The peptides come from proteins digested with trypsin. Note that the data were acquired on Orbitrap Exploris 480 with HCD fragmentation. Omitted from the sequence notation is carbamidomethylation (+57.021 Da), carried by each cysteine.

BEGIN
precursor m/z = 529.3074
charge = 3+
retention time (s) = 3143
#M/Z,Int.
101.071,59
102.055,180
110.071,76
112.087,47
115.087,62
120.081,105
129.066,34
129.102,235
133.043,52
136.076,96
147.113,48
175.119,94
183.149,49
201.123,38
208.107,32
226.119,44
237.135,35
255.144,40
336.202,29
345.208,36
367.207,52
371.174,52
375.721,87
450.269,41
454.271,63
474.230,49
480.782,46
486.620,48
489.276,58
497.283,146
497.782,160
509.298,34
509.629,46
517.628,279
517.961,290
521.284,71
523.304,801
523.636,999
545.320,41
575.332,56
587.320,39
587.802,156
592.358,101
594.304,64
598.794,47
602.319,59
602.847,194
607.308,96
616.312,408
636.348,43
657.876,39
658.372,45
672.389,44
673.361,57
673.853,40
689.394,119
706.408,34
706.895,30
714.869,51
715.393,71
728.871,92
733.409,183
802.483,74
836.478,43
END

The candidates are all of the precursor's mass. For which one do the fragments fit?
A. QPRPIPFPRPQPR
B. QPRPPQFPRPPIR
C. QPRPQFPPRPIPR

Option A: QPRPIPFPRPQPR. Matched b and y ions by option: 12 for A, 4 for B and 5 for C.

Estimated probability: 99%
Assignments:
101.07,a1+
112.09,imm. R-NH3
120.08,imm. F
175.12,y1+
208.11,b2-H2O+
226.12,b2+
255.14,y2-NH3+
336.20,b6-H2O++
345.21,b6++
367.21,y6-NH3++
375.72,y6++
454.27,y11+++
486.62,y12+++
497.28,y4+
497.78,y8++
523.30,parent-H2O+++
523.64,parent-NH3+++
545.32,b9++
575.33,b5-NH3+
592.36,b5+
602.85,y10++
657.88,b11++
658.37,b11++ iso1
672.39,b6-NH3+
706.41,b12++
733.41,y6-NH3+
836.48,b7+